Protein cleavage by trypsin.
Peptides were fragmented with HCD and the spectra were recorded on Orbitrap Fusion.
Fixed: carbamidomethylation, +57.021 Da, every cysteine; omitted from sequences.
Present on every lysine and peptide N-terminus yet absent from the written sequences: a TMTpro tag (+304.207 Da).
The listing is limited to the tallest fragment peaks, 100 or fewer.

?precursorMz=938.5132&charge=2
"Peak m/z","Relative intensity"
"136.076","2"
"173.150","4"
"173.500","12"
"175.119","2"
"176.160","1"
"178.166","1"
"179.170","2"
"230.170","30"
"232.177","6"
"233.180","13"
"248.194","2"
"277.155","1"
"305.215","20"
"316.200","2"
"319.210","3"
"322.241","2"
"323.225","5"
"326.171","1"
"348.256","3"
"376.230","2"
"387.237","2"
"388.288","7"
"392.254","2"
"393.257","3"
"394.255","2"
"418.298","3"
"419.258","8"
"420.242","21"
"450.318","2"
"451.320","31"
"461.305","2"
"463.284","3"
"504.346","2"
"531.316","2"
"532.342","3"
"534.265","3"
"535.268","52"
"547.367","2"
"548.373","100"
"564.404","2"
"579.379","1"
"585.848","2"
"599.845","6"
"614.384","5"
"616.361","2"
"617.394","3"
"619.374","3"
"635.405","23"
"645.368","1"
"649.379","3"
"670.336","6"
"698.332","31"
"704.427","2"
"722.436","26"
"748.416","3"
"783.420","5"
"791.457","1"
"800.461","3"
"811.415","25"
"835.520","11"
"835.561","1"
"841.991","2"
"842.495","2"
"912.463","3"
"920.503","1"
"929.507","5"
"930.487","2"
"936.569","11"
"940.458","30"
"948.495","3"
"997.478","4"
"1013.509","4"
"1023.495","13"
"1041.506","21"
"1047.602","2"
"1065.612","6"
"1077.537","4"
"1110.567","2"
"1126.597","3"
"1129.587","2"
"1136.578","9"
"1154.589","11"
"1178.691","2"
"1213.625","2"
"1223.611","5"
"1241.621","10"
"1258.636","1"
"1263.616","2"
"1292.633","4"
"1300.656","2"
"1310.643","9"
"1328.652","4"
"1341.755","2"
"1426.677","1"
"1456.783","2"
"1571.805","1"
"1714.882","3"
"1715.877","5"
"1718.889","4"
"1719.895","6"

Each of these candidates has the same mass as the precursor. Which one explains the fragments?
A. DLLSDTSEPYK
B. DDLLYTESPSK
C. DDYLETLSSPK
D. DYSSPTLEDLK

C; DDYLETLSSPK.

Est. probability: 99%
Identified fragments: imm Y at 136.076; internal YL at 277.155; whole tag at 305.215; b1 at 420.242; y1 at 451.320; b2 at 535.268; y2 at 548.373; y3-H2O at 617.394; y3 at 635.405; a3 at 670.336; b3 at 698.332; y4-H2O at 704.427; y4 at 722.436; a4 at 783.420; b4 at 811.415; y5 at 835.520; a5 at 912.463; p-H2O++ at 929.507; y6 at 936.569; b5 at 940.458; a6 at 1013.509; b6-H2O at 1023.495; b6 at 1041.506; y7-H2O at 1047.602; y7 at 1065.612; a7 at 1126.597; b7-H2O at 1136.578; b7 at 1154.589; y8 at 1178.691; a8 at 1213.625; b8-H2O at 1223.611; b8 at 1241.621; a9 at 1300.656; b9-H2O at 1310.643; b9 at 1328.652; y9 at 1341.755; y10 at 1456.783